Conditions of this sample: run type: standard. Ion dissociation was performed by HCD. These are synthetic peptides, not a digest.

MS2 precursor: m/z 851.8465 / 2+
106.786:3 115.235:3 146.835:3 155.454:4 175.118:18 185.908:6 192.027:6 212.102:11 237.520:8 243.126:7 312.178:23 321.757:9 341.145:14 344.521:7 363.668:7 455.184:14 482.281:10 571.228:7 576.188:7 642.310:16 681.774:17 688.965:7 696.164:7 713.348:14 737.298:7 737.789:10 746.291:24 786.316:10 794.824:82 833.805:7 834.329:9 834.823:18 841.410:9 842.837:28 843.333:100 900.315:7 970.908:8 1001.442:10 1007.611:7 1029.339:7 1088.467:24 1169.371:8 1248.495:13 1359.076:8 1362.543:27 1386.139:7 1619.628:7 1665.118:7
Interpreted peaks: 175.12 [y1] | 312.18 [y2] | 482.28 [y4] | 642.31 [y5] | 713.35 [y6] | 841.41 [y7] | 1001.44 [y8] | 1088.47 [y9] | 1248.50 [y10] | 1362.54 [y11] | 681.77 [y11 2+] | 746.29 [y12 2+] | 794.82 [y13 2+] | 212.10 [b2] | 341.15 [b3] | 455.18 [b4] | 737.30 [y12-H2O 2+] | 737.79 [y12-NH3 2+] | 786.32 [y13-NH3 2+] | 842.84 [prec-H2O 2+] | 843.33 [prec-NH3 2+]
Assignment: NPENC(cam)SC(cam)QAC(cam)GLHR
Confidence in the match: 99%
Modified residues: carbamidomethylation on C5, carbamidomethylation on C7 and carbamidomethylation on C10; Calculated mass: 1701.6770 Da; Precursor error: +0.9 ppm; Bond coverage: 12 of 13; Precursor neutral mass: 1701.678 Da